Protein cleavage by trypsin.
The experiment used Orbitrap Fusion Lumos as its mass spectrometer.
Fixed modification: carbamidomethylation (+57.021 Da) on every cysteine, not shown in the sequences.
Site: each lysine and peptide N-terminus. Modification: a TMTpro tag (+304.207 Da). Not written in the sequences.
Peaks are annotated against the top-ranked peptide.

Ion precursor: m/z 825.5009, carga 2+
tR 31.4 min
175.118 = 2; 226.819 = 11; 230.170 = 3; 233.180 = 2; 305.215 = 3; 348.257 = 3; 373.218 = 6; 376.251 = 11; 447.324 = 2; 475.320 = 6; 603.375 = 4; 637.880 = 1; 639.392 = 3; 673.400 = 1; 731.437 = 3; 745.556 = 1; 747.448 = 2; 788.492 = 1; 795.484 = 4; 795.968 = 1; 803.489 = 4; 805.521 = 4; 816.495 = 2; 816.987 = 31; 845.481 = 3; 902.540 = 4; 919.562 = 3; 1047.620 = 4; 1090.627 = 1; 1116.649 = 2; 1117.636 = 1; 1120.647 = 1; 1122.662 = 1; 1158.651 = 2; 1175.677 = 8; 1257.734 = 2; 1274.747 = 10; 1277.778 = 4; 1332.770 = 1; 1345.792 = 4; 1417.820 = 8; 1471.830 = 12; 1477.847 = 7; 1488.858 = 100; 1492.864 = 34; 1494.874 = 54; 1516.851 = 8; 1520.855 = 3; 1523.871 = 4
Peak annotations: y1 +R (175.12) | y3 +PT (373.22) | y4 +K (805.52) | y5 +N (919.56) | y6 +Q (1047.62) | y7 +Q (1175.68) | y8 +V (1274.75) | y8^2 (637.88) | b1 +A (376.25) | b2 +V (475.32) | b3 +Q (603.38) | b4 +Q (731.44) | b5 +N (845.48) | b6 +K (1277.78) | b6^2 (639.39) | y4-NH3 (788.49) | y5-NH3 (902.54) | y7-NH3 (1158.65) | a1 (348.26) | a2 (447.32) | precursor-H2O^2 (816.50) | precursor-NH3^2 (816.99) | whole tag (305.22)
Putative peptide: AVQQNKPTR - near certain, 99%
Modified residues: only the fixed ones
Formula: C59[13C]14H126N18[15N]4O20
Calculated monoisotopic mass: 1648.9870 Da
Mass error: +0.2 ppm
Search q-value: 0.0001
Order taken from the database: P7-T8